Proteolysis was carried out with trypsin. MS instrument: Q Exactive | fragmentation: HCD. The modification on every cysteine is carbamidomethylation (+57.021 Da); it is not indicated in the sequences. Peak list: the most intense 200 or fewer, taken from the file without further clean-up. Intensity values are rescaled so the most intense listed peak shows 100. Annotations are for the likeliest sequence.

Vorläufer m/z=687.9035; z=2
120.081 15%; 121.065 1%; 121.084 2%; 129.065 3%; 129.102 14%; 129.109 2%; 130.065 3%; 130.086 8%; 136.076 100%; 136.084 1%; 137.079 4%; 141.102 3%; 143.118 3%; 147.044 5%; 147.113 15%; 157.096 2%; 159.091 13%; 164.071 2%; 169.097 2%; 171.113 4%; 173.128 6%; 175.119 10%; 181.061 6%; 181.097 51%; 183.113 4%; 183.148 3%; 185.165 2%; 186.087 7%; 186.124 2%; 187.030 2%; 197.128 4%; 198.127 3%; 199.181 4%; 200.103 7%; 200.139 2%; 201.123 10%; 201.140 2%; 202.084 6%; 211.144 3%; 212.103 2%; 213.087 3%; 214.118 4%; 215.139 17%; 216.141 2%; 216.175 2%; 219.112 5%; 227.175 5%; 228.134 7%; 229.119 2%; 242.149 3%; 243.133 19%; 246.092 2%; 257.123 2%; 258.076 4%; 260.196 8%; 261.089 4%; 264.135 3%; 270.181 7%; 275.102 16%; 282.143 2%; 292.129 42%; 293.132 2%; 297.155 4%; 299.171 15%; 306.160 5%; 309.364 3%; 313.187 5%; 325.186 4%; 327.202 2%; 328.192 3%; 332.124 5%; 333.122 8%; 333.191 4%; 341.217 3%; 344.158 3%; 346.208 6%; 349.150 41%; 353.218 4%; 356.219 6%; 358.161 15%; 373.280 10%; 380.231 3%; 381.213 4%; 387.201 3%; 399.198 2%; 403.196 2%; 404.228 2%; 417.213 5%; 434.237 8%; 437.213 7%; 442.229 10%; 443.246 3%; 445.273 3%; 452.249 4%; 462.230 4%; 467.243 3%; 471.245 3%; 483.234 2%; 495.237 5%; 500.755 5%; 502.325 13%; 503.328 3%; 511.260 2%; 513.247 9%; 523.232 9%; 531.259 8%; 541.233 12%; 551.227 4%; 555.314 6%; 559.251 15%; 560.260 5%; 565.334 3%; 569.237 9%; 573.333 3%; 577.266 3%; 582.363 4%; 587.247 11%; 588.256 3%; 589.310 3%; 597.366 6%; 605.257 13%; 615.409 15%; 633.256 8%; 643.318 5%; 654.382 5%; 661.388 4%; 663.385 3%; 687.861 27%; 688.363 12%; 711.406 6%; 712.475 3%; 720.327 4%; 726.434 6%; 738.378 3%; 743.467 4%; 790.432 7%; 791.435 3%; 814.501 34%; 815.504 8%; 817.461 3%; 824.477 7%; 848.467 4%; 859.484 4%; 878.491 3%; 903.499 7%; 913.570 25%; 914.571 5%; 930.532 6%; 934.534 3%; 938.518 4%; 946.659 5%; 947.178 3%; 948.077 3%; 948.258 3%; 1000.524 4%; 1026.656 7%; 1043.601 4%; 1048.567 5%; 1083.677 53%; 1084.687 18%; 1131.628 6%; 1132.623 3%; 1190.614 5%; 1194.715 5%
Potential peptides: unknown
Neutral mass: 1373.792 Da